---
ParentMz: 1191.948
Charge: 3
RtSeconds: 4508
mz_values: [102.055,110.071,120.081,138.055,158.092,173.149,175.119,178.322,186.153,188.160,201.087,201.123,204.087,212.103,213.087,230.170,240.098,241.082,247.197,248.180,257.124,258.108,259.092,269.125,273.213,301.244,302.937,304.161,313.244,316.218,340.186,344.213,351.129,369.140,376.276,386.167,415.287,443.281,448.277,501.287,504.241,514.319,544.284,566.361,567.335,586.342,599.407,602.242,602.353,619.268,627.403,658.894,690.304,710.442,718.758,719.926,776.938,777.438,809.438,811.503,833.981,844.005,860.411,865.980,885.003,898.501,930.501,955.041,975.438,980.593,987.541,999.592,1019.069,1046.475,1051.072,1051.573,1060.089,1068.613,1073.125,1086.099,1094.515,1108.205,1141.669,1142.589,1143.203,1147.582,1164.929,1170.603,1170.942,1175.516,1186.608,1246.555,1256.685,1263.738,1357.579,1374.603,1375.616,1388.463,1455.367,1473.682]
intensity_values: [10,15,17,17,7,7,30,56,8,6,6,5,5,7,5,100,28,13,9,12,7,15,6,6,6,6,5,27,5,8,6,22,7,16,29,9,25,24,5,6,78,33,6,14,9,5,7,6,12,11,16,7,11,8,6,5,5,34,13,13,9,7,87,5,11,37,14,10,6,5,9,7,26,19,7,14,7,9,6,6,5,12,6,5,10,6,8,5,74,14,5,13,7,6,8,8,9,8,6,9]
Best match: [TMT6plex]-MVALMQEK[TMT6plex]NDLQLQVQAEADGLADAEER
Estimated confidence: 0.90
Lower-ranked matches: none
Chemical formula: C145[13C]8H255N39[15N]2O52S2 | Calculated mass: 3572.8220 Da | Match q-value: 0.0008 | From protein: Myosin-4 (Myh4, Q5SX39) | Residues whose order the peaks leave open: M1-Q12, L13-Q14, G21-L22, A25-E26
Peak identities: 102.055 [immonium E] | 158.092 [y1-NH3] | 175.119 [y1] | 230.170 [tag ion] | 258.108 [int ADA] | 304.161 [y2] | 504.241 [y4] | 602.242 [y5-NH3] | 619.268 [y5] | 690.304 [y6] | 860.411 [y8] | 930.501 [b12++] | 975.438 [y9] | 1046.475 [y10] | 1051.072 [b14++] | 1051.573 [b14++ iso1] | 1175.516 [y11] | 1246.555 [y12] | 1357.579 [y13-NH3] | 1374.603 [y13] | 1375.616 [y13 iso1] | 1473.682 [y14]

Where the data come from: The sample was taken from Mus musculus. Conditions of this sample: strain: C57BL/6J; material: quadriceps muscle; extract: TiO2 phosphopeptide enrichment (acetyl-lysine flow-through); sex: male; mixed groups: young, aged, aged + Corylin, pooled reference. Digestion protease: trypsin. Spectra from Orbitrap Fusion Lumos.